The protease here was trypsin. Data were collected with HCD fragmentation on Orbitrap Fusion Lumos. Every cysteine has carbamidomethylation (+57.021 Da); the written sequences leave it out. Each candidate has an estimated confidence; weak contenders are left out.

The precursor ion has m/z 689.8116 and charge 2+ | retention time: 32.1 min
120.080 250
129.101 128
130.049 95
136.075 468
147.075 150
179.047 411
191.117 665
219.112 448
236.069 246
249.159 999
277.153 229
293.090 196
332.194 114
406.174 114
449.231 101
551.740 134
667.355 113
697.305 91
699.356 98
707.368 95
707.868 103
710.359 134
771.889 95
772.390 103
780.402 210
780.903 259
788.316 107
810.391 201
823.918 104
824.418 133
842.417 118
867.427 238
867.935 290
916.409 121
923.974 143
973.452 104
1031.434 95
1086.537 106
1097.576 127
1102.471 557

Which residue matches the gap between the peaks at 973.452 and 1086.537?
Difference 113.085, in line with leucine or isoleucine (L/I) (residue mass 113.084).

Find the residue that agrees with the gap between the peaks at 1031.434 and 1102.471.
The interval measures 71.037 and matches alanine (A), residue mass 71.037.

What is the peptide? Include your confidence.
YIADKHNMLGGC, 99%

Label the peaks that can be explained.
  136.08 Imm-Y
  179.05 y1
  236.07 y2
  249.16 a2
  277.15 b2
  293.09 y3
  406.17 y4
  551.74 y10^2+
  710.36 b6-H2O
  788.32 y7
  842.42 b7
  916.41 y8
  973.45 b8
  1031.43 y9
  1086.54 b9
  1102.47 y10